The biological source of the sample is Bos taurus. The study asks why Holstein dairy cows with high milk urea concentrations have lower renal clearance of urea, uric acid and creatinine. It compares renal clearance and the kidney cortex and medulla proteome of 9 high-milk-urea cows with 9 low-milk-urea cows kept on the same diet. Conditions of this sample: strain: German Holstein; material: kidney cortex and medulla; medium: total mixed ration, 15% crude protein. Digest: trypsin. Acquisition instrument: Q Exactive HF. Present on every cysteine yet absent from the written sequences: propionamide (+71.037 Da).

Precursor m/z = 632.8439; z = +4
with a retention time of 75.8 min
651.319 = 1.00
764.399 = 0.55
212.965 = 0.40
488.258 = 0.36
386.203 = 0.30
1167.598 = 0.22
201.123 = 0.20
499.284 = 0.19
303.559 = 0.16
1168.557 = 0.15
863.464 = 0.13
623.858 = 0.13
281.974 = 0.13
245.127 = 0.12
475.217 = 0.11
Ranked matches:
1) LSGQLPSPSKPVPFTEVLYNAQR	90%
Modified residues: none; Formula: C115H182N30O34; Theoretical neutral mass: 2527.3435 Da; Precursor error: +1.2 ppm; Share of listed intensity explained: 71%; Bonds covered: 7 of 22; Protein: Protein HP-20 homolog (Q2KIT0); Location: 75-97
Marked peaks:
- y(4), 488.258
- y(5), 651.319
- y(6), 764.399
- y(7), 863.464
- b(2), 201.123
- b(4), 386.203
- b(5), 499.284
- internal PF, 245.127
- internal PFTE, 475.217